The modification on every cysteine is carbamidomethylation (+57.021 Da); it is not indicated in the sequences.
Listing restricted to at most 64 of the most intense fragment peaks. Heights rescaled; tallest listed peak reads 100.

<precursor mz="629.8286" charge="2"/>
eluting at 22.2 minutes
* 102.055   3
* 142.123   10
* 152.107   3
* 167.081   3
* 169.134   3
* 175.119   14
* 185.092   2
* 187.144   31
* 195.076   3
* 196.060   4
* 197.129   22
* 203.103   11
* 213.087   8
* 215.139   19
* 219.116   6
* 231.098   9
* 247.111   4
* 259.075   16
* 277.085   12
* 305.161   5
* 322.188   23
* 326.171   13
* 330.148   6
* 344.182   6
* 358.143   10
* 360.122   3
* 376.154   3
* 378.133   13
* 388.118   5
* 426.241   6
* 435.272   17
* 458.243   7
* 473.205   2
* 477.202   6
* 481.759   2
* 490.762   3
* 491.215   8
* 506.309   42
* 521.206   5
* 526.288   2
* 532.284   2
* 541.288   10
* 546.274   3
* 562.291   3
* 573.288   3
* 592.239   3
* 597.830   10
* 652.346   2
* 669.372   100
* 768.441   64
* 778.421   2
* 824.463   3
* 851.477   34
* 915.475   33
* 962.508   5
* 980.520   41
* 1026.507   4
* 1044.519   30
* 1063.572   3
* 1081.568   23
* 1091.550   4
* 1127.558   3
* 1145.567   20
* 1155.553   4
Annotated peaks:
mz,ion
175.119,y_1 +R
322.188,y_2 +F
435.272,y_3 +I
506.309,y_4 +A
669.372,y_5 +Y
768.441,y_6 +V
915.475,y_7 +M[Oxidation]
458.243,y_7^2
1044.519,y_8 +E
1145.567,y_9 +T
573.288,y_9^2
215.139,b_2 +IT
344.182,b_3 +E
491.215,b_4 +M[Oxidation]
305.161,y_2-NH3
652.346,y_5-NH3
851.477,y_7-CH4SO
426.241,y_7-CH4SO^2
980.520,y_8-CH4SO
1026.507,y_8-H2O
1081.568,y_9-CH4SO
1127.558,y_9-H2O
541.288,y_9-CH4SO^2
197.129,b_2-H2O
326.171,b_3-H2O
473.205,b_4-H2O
526.288,b_5-CH4SO
187.144,a_2
597.830,precursor-CH4SO^2
203.103,int TE-CO
213.087,int TE-H2O
219.116,int M[Oxidation]V-CO
231.098,int TE
247.111,int M[Oxidation]V
259.075,int EM[Oxidation]-H2O
277.085,int EM[Oxidation]
358.143,int EM[Oxidation]V-H2O
360.122,int TEM[Oxidation]-H2O
376.154,int EM[Oxidation]V
378.133,int TEM[Oxidation]
477.202,int TEM[Oxidation]V
102.055,imm. E
Potential peptides:
1) ITEM[Oxidation]VYAIFR (confidence 0.99)
Calculated mass: 1257.6427 Da
Error: -0.1 ppm
Matched intensity: 89%
Cleavages seen: 9 of 9
From protein: Lipopolysaccharide-responsive and beige-like anchor protein (Lrba, Q9ESE1)
Protein positions: 886-895
Order taken from the database: none

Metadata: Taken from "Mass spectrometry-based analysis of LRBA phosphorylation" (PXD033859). Sample: Mus musculus. Myc-tagged LRBA was overexpressed with the vasopressin V2 receptor in HEK293T cells and treated with the V2R agonist dDAVP or vehicle. LRBA was pulled down, gel-separated and digested with different proteases to map phosphorylation sites. Conditions of this sample: strain: HEK293T; extract: trypsin digest. The digesting enzyme was trypsin. Instrument for these spectra: Orbitrap Fusion Lumos.